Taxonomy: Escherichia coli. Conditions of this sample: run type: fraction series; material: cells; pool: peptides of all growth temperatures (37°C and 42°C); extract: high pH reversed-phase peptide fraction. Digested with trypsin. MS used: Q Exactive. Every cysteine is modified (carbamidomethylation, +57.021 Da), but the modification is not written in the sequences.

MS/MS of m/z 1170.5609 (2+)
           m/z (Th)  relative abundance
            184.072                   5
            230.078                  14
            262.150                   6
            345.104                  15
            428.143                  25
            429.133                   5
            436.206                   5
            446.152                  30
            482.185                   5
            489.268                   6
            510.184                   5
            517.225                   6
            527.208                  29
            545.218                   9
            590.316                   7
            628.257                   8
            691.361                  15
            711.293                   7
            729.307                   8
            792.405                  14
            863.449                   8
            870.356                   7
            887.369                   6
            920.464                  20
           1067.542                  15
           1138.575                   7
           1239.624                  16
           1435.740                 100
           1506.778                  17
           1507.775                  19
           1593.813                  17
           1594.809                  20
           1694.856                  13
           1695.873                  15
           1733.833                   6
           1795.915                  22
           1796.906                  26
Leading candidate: N[Deamidated]NDTVTTSAPVTAFGATTTN[Deamidated]NIK
Probability: 50%
Other contenders: N[Deamidated]NDTVTTSAPVTAFGATTTNN[Deamidated]IK (confidence 30%); NN[Deamidated]DTVTTSAPVTAFGATTTN[Deamidated]NIK (confidence 10%); NN[Deamidated]DTVTTSAPVTAFGATTTNN[Deamidated]IK (confidence 5%)
Species: Escherichia coli
Annotated peaks for the first candidate: 230.078 b(2) | 345.104 b(3) | 428.143 b(4)-H2O | 446.152 b(4) | 489.268 y(4) | 517.225 a(5) | 527.208 b(5)-H2O | 545.218 b(5) | 590.316 y(5) | 628.257 b(6)-H2O | 691.361 y(6) | 729.307 b(7)-H2O | 792.405 y(7) | 863.449 y(8) | 887.369 b(9)-H2O | 920.464 y(9) | 1067.542 y(10) | 1138.575 y(11) | 1239.624 y(12) | 1435.740 y(14) | 1506.778 y(15) | 1507.775 y(15) M+1 | 1593.813 y(16) | 1594.809 y(16) M+1 | 1694.856 y(17) | 1695.873 y(17) M+1 | 1795.915 y(18) | 1796.906 y(18) M+1